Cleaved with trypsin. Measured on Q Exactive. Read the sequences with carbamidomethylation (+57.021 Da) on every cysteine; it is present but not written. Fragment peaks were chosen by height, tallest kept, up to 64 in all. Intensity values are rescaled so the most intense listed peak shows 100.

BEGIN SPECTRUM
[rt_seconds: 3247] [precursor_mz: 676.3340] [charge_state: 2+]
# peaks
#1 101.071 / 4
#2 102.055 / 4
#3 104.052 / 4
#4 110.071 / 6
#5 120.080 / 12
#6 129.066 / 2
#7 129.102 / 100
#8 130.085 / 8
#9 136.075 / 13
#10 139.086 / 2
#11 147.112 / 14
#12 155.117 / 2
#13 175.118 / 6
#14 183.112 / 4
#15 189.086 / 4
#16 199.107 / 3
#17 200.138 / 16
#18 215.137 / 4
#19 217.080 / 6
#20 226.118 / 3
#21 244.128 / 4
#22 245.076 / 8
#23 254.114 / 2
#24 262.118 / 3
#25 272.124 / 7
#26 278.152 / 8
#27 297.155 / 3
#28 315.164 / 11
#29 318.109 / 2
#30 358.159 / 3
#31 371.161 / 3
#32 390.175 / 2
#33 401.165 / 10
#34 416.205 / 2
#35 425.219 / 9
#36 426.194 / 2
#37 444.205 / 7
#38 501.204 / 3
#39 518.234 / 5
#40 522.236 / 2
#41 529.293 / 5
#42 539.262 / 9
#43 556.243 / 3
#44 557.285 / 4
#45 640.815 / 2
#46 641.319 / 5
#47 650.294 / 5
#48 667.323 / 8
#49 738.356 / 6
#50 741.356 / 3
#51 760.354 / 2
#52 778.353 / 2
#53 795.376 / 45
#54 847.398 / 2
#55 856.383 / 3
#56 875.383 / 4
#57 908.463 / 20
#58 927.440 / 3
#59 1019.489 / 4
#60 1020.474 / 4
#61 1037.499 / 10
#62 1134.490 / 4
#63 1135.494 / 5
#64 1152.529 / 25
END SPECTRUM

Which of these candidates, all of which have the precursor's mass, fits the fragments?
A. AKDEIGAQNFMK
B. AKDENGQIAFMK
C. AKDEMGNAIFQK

Option A.

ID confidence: high, 99%
Annotation: 101.071: Imm-Q | 102.055: Imm-E | 104.052: Imm-M | 120.080: Imm-F | 129.066: int(GA) | 129.102: y1-H2O | 130.085: y1-NH3 | 147.112: y1 | 183.112: b2-NH3 | 200.138: b2 | 217.080: int(DE-CO) | 244.128: int(KD) | 245.076: int(DE) | 262.118: int(NF) | 278.152: y2 | 297.155: b3-H2O | 315.164: b3 | 358.159: int(DEI) | 390.175: int(QNF) | 425.219: y3 | 426.194: b4-H2O | 444.205: b4 | 522.236: y4-NH3 | 529.293: a5 | 539.262: y4 | 557.285: b5 | 640.815: y11²⁺ | 650.294: y5-NH3 | 667.323: y5 | 738.356: y6 | 778.353: y7-NH3 | 795.376: y7 | 908.463: y8 | 927.440: b9 | 1019.489: y9-H2O | 1020.474: y9-NH3 | 1037.499: y9 | 1135.494: y10-NH3 | 1152.529: y10